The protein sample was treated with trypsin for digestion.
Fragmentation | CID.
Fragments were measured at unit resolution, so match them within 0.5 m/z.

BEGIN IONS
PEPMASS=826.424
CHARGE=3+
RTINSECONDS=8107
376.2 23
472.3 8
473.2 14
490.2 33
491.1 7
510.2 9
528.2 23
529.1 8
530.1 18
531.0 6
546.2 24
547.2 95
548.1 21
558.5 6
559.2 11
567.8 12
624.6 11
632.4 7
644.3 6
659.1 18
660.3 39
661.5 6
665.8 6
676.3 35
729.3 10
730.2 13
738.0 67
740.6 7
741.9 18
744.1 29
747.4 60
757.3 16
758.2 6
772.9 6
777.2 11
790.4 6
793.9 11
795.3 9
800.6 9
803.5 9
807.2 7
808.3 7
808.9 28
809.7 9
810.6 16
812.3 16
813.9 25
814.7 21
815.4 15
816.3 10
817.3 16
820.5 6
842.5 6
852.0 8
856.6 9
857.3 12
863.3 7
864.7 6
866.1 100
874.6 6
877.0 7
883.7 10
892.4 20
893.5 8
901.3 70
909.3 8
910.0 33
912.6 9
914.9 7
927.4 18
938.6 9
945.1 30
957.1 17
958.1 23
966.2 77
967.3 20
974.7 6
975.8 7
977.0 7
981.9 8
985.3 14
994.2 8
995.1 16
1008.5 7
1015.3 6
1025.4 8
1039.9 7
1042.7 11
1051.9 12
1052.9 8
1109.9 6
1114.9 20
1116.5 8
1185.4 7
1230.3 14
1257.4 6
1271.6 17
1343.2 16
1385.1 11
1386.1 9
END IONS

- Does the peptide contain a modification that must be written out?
  Reportable modification: yes; carbamidomethylation on C14 and a TMT 6/10/11-plex tag on K21.

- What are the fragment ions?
  376.2 y1+ +K(tmt), 490.2 y2+ +N, 547.2 y3+ +G, 676.3 y4+ +E, 747.4 y5+ +A, 567.8 y8++ +C(cam)QV, 738.0 y11++ +EVI, 817.3 y13++ +TG, 909.3 y15++ +PS, 1114.9 y19++, 546.2 b5+, 660.3 b6+ +N, 757.3 b7+ +P, 866.1 b16++, 901.3 b17++ +A, 1051.9 b20++ +EGN, 1116.5 y8-H2O+, 528.2 b5-H2O+, 892.4 b17-H2O++, 473.2 y2-NH3+ or b9++, 966.2 b18++ or y16++, 491.1 y2+ 13C, 529.1 b5-H2O+ 13C, 548.1 y3+ 13C, 661.5 b6+ 13C, 758.2 b7+ 13C

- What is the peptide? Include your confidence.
  TFPTVNPSTGEVIC(cam)QVAEGNK(tmt), probability 0.99

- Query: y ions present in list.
  y1, y2, y3, y4, y5, y8, y11, y13, y15 and y19.

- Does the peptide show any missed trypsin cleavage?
  No, none.

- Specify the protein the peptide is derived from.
  Aldehyde dehydrogenase, mitochondrial (Aldh2, P47738, Mus musculus), residues 55 to 75.